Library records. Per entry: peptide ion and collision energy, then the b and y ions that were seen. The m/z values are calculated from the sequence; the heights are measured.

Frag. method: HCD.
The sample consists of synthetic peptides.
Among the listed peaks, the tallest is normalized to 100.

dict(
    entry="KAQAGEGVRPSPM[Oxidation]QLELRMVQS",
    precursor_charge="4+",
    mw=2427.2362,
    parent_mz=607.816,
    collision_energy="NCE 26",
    peaks=[
    (732.3856, 100.0, "b20^3"),
    (775.0718, 68.2, "b21^3"),
    (727.3644, 65.9, "b14^2"),
    (663.3351, 39.8, "b13^2"),
    (862.4451, 28.4, "y7"),
    (541.2911, 26.1, "b11^2"),
    (699.3629, 23.9, "b19^3"),
    (733.4025, 20.5, "y6"),
    (106.0499, 18.2, "y1"),
    (442.5592, 18.2, "b13^3"),
    (485.2454, 13.6, "b14^3"),
    (655.6827, 10.2, "b18^3"),
    (234.1084, 9.1, "y2"),
    (783.9065, 8.0, "b15^2"),
    (522.9401, 6.8, "b15^3"),
    (844.4346, 6.8, "y14^2"),
    (848.4278, 6.8, "b16^2"),
    (449.2487, 5.7, "b9^2"),
    (975.5292, 5.7, "y8"),
    (620.3185, 4.5, "y5"),
    (393.5474, 3.4, "b12^3"),
    (589.8174, 3.4, "b12^2"),
    (200.1394, 2.3, "b2"),
    (399.2350, 2.3, "b4"),
    (565.9543, 2.3, "b16^3"),
    (642.3206, 2.3, "b7"),
    (1103.5878, 2.3, "y9"),
    (563.2921, 1.1, "y14^3"),
    (585.2991, 1.1, "b6")
]
)

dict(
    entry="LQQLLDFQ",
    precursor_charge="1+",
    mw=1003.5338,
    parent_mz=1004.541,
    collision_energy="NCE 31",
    peaks=[
    (370.2085, 100.0, "b3"),
    (242.1499, 76.0, "b2"),
    (483.2926, 38.0, "b4"),
    (294.1448, 19.0, "y2"),
    (147.0764, 12.0, "y1"),
    (522.2559, 6.0, "y4"),
    (596.3766, 6.0, "b5"),
    (409.1718, 4.0, "y3"),
    (635.3399, 4.0, "y5"),
    (711.4036, 4.0, "b6"),
    (858.4720, 2.0, "b7")
]
)

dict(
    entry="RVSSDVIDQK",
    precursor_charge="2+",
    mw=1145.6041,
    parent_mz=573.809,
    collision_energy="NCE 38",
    peaks=[
    (545.2678, 100.0, "b5"),
    (872.4472, 78.0, "b8"),
    (644.3362, 65.0, "b6"),
    (147.1128, 20.0, "y1"),
    (757.4203, 19.0, "b7"),
    (275.1714, 15.0, "y2"),
    (390.1983, 11.0, "y3"),
    (1000.5058, 6.0, "b9"),
    (256.1768, 2.0, "b2"),
    (430.2408, 2.0, "b4"),
    (503.2824, 2.0, "y4"),
    (602.3508, 2.0, "y5")
]
)

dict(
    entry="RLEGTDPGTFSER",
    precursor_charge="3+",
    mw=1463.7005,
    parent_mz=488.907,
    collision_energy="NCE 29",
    peaks=[
    (672.3311, 100.0, "b6"),
    (538.2620, 25.0, "y4"),
    (696.3311, 21.0, "y6"),
    (397.1956, 20.0, "y7^2"),
    (391.1936, 18.0, "y3"),
    (639.3097, 15.0, "y5"),
    (557.3042, 12.0, "b5"),
    (793.3839, 10.0, "y7"),
    (826.4053, 10.0, "b8"),
    (399.2350, 9.0, "b3"),
    (175.1190, 6.0, "y1"),
    (456.2565, 6.0, "b4"),
    (270.1924, 4.0, "b2"),
    (269.6346, 2.0, "y4^2"),
    (304.1616, 2.0, "y2"),
    (385.1956, 2.0, "b7^2"),
    (464.2302, 2.0, "b9^2"),
    (927.4531, 2.0, "b9"),
    (320.1585, 1.0, "y5^2")
]
)

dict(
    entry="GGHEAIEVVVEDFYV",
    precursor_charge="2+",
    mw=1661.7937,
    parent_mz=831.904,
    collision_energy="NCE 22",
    peaks=[
    (618.2988, 100.0, "b12^2"),
    (281.1496, 88.0, "y2"),
    (773.3646, 78.0, "b14^2"),
    (892.4523, 60.0, "b9"),
    (691.8329, 59.0, "b13^2"),
    (1382.6587, 52.0, "b13"),
    (793.3839, 44.0, "b8"),
    (991.5208, 42.0, "b10"),
    (1235.5902, 37.0, "b12"),
    (496.2640, 27.0, "b10^2"),
    (771.3560, 23.0, "y6"),
    (560.7853, 18.0, "b11^2"),
    (672.2875, 13.0, "y5"),
    (694.3155, 13.0, "b7"),
    (428.2180, 12.0, "y3"),
    (870.4244, 11.0, "y7"),
    (565.2729, 10.0, "b6"),
    (543.2449, 9.0, "y4"),
    (1120.5634, 9.0, "b11"),
    (446.7298, 8.0, "b9^2")
]
)

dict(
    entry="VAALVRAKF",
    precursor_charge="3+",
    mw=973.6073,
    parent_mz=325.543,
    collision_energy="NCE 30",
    peaks=[
    (620.3879, 100.0, "y5"),
    (733.4719, 82.0, "y6"),
    (166.0863, 43.0, "y1"),
    (367.2396, 26.0, "y6^2"),
    (402.7581, 25.0, "y7^2"),
    (521.3195, 24.0, "y4"),
    (804.5090, 23.0, "y7"),
    (171.1128, 18.0, "b2"),
    (294.1812, 14.0, "y2"),
    (438.2767, 9.0, "y8^2"),
    (310.6976, 5.0, "y5^2"),
    (183.1128, 3.0, "y3^2"),
    (365.2183, 3.0, "y3")
]
)

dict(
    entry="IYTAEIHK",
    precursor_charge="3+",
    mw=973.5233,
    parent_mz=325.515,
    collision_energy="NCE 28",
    peaks=[
    (597.3355, 100.0, "y5"),
    (284.1717, 88.0, "y2"),
    (698.3832, 82.0, "y6"),
    (147.1128, 64.0, "y1"),
    (526.2984, 42.0, "y4"),
    (397.2558, 36.0, "y3"),
    (349.6952, 8.0, "y6^2"),
    (277.1547, 7.0, "b2")
]
)

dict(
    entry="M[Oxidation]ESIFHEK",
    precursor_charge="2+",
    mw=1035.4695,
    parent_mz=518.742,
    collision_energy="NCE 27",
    peaks=[
    (760.3988, 100.0, "y6"),
    (560.2827, 47.0, "y4"),
    (277.0853, 46.0, "b2"),
    (413.2143, 27.0, "y3"),
    (673.3668, 27.0, "y5"),
    (276.1554, 20.0, "y2"),
    (889.4414, 20.0, "y7"),
    (147.1128, 15.0, "y1"),
    (364.1173, 14.0, "b3"),
    (380.7030, 6.0, "y6^2"),
    (624.2698, 4.0, "b5"),
    (445.6893, 3.0, "b7^2"),
    (381.1680, 1.0, "b6^2"),
    (445.2243, 1.0, "y7^2")
]
)

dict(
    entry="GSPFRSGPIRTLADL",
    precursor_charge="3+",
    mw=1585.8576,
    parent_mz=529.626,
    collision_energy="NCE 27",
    peaks=[
    (721.9094, 100.0, "y13^2"),
    (728.3888, 77.0, "b14^2"),
    (132.1019, 28.0, "y1"),
    (670.8753, 24.0, "b13^2"),
    (247.1288, 20.0, "y2"),
    (145.0608, 14.0, "b2"),
    (673.3830, 10.0, "y12^2"),
    (635.3568, 6.0, "b12^2"),
    (599.8488, 4.0, "y11^2"),
    (449.7715, 2.0, "y8^2"),
    (688.3988, 2.0, "y6"),
    (318.1660, 1.0, "y3")
]
)